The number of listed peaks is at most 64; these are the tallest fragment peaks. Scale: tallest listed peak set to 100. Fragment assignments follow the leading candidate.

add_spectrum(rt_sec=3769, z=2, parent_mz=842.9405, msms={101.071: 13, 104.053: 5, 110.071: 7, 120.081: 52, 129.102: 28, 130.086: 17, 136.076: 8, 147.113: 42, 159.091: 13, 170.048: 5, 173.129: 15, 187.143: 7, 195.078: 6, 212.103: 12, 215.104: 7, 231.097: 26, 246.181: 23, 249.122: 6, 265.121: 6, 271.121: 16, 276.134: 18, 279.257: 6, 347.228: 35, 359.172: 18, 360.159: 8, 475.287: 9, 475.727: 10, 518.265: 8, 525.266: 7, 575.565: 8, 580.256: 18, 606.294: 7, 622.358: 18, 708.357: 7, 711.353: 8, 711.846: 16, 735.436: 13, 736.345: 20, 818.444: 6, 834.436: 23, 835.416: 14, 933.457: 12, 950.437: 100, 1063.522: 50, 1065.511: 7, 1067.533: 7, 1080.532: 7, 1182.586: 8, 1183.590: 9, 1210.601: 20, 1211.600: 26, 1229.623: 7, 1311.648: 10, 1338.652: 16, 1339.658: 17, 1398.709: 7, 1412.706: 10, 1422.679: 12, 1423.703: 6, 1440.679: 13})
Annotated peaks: 147.113 [y_1]; 246.181 [y_2]; 347.228 [y_3]; 475.287 [y_4]; 622.358 [y_5]; 735.436 [y_6]; 580.256 [b_4]; 736.345 [b_6]; 835.416 [b_7]; 950.437 [b_8]; 475.727 [b_8++]; 1063.522 [b_9]; 1210.601 [b_10]; 1338.652 [b_11]; 129.102 [y_1-H2O]; 130.086 [y_1-NH3]; 271.121 [b_2-NH3]; 1422.679 [b_12-NH3]; 711.353 [b_12-H2O++]; 711.846 [b_12-NH3++]; 834.436 [prec-NH3++]; 215.104 [VD internal]; 276.134 [FQ internal]; 101.071 [Imm-Q]; 104.053 [Imm-M]; 120.081 [Imm-F]; 136.076 [Imm-Y]; 1211.600 [b_10 M+1]; 1339.658 [b_11 M+1]
Best candidate: MRYEGVVDIFQTVK
Est. probability: 99%
Other possibilities: none close
Molecular formula: C76H121N19O22S
Calculated monoisotopic mass: 1683.8654 Da
Precursor neutral mass: 1683.866 Da

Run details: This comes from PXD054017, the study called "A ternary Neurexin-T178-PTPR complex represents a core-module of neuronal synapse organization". Species listed for the study: Mus musculus and Rattus norvegicus. The sample: genotype: T178B knockdown (shRNA); treatment: affinity purification with anti-PTPRS; method: Q Exactive HF-X, HCD top25. The digest was prepared with trypsin.